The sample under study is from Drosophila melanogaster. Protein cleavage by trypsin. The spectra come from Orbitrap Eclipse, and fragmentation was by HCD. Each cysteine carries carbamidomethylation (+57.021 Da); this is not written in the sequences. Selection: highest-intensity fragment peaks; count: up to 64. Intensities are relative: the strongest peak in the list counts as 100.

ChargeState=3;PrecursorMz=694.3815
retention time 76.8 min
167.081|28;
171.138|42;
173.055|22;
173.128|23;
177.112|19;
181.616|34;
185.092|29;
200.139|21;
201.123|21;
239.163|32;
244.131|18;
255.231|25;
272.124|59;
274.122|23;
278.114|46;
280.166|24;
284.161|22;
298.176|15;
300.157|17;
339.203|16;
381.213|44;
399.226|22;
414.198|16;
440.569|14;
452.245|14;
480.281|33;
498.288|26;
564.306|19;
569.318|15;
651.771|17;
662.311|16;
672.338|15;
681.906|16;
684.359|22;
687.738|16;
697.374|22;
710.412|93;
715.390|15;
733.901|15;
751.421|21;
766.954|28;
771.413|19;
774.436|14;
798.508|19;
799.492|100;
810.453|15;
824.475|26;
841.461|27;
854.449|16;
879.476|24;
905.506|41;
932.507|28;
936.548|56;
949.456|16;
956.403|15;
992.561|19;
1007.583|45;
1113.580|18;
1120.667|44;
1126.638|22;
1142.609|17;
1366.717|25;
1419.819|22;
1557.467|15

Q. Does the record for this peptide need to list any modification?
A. The answer is no.

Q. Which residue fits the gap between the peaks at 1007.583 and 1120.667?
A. Observed 113.084, residue mass 113.084, matched to leucine or isoleucine (L/I).

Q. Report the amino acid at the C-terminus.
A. K, that is, lysine.

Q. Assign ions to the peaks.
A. y(7) at 799.492, y(8) at 936.548, y(9) at 1007.583, y(10) at 1120.667, y(12)^2 at 681.906, y(13) at 1419.819, y(13)^2 at 710.412, y(14)^2 at 766.954, y(16)^2 at 905.506, b(2) at 173.055, b(3) at 272.124, b(6) at 662.311, a(3) at 244.131, int IGE at 300.157, int NIGE at 414.198

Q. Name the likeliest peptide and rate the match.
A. DGVYNIGELLAHPILESLK
ID confidence: very strong, 99%

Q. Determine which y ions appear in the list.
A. y7, y8, y9, y10, y12, y13, y14 and y16.